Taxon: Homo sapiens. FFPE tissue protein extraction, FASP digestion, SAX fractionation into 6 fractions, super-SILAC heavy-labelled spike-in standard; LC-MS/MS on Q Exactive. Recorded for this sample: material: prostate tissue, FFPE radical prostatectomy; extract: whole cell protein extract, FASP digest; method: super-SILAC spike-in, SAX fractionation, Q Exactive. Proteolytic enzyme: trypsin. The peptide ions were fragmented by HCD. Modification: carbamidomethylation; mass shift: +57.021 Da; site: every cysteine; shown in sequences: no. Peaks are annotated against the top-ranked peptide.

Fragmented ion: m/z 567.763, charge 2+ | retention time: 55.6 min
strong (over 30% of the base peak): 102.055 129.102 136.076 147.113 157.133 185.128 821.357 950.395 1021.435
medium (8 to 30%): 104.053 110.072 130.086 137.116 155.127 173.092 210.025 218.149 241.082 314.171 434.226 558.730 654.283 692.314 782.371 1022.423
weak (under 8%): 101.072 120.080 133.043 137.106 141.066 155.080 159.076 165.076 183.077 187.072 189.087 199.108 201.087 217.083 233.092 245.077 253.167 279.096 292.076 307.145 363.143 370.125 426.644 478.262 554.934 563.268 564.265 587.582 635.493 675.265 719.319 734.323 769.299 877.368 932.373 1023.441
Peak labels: 147.113 y1+; 218.149 y2+; 434.226 y4+; 563.268 y5+; 692.314 y6+; 821.357 y7+; 950.395 y8+; 1021.435 y9+; 185.128 b2+; 314.171 b3+; 129.102 y1-H2O+; 130.086 y1-NH3+; 932.373 y8-H2O+; 157.133 a2+; 173.092 internal-AQ[+0.9840]-CO; 189.087 internal-ES-CO; 201.087 internal-AQ[+0.9840]; 217.083 internal-ES; 102.055 imm(E)
Best candidate: LAQ[+0.9840]EEESEAK
Confidence: 99%
Modified residues: deamidation on Q3
Matched intensity: 62%
Bonds covered: 8 of 9
Protein: Pescadillo homolog (PES1, O00541)
Taxon: Homo sapiens
Order not fixed by the main ion series: S7-E8